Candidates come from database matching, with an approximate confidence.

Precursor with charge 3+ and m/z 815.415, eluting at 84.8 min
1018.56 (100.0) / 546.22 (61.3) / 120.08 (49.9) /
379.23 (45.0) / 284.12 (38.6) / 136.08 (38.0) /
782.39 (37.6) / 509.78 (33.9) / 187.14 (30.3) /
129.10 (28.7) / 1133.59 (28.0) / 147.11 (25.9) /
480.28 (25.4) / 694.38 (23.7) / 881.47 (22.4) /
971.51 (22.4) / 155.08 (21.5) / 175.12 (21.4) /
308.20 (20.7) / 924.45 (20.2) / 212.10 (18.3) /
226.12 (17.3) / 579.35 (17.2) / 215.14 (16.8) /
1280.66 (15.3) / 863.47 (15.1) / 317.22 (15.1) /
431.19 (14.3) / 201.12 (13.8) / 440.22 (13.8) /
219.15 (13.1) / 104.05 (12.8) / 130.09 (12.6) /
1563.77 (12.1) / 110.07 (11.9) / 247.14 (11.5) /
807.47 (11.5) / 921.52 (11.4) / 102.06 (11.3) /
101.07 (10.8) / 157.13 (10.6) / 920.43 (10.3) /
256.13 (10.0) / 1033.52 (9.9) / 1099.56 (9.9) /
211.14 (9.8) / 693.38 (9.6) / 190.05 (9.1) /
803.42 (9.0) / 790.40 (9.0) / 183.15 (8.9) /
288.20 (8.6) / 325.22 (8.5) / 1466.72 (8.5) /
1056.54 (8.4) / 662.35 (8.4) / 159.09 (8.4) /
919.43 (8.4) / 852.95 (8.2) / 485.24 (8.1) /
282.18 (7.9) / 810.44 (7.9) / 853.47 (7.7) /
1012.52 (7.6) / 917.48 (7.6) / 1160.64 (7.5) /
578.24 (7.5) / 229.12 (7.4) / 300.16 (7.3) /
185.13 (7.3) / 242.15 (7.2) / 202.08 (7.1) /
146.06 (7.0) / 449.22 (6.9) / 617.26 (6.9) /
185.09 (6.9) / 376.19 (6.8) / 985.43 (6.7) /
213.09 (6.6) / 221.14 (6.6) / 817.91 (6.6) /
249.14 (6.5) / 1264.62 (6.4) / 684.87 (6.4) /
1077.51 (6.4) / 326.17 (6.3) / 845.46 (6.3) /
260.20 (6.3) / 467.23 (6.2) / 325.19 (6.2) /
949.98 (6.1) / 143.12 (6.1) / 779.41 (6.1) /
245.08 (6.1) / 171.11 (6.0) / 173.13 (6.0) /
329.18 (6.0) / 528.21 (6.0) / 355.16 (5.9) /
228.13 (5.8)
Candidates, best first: {"TLNSSPPLAPGEFDPNIDVYGIK": "99%"}
Elemental formula: C111H170N26O36
Theoretical neutral mass: 2443.2271 Da
From protein: Phosphatidylinositol 5-phosphate 4-kinase type-2 alpha (PIP4K2A, P48426)
Organism: Homo sapiens
Measured neutral mass: 2443.223 Da
Residues whose order the peaks leave open: T1-L2, P6-L8, G11-E12, P15-N16
Marked peaks:
| m/z | ion |
|---|---|
| 1018.56 | y9 |
| 546.22 | internal PGEFD |
| 120.08 | Imm-F |
| 379.23 | internal PPLA |
| 284.12 | internal PGE |
| 136.08 | Imm-Y |
| 782.39 | y14^2 |
| 509.78 | y9^2 |
| 187.14 | a2 |
| 129.10 | y1-H2O |
| 1133.59 | y10 |
| 147.11 | y1 |
| 480.28 | y4 |
| 694.38 | y6 |
| 881.47 | b9 |
| 971.51 | y18^2 |
| 155.08 | internal PG |
| 308.20 | internal PPL |
| 212.10 | internal PN |
| 226.12 | internal APG |
| 579.35 | y5 |
| 215.14 | b2 |
| 1280.66 | y11 |
| 863.47 | b9-H2O |
| 317.22 | y3 |
| 431.19 | internal PGEF |
| 201.12 | internal ID-CO |
| 440.22 | internal DPNI |
| 130.09 | y1-NH3 |
| 1563.77 | y14 |
| 807.47 | y7 |
| 102.06 | Imm-E |
| 157.13 | internal LA-CO |
| 211.14 | internal PL |
| 183.15 | internal PL-CO |
| 1466.72 | y13 |
| 485.24 | b5-H2O |
| 282.18 | internal PLA |
| 810.44 | b8 |
| 229.12 | internal ID |
| 185.13 | internal LA |
| 202.08 | internal NS |
| 185.09 | internal SP |
| 213.09 | internal DP |
| 817.91 | y15^2 |
| 260.20 | y2 |
| 325.19 | internal PNI |
| 143.12 | internal GI-CO |
| 171.11 | internal GI |
| 329.18 | b3 |
| 355.16 | internal APGE |
| 228.13 | internal LN |

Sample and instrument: Sample: Homo sapiens. Peptide fragmentation: HCD.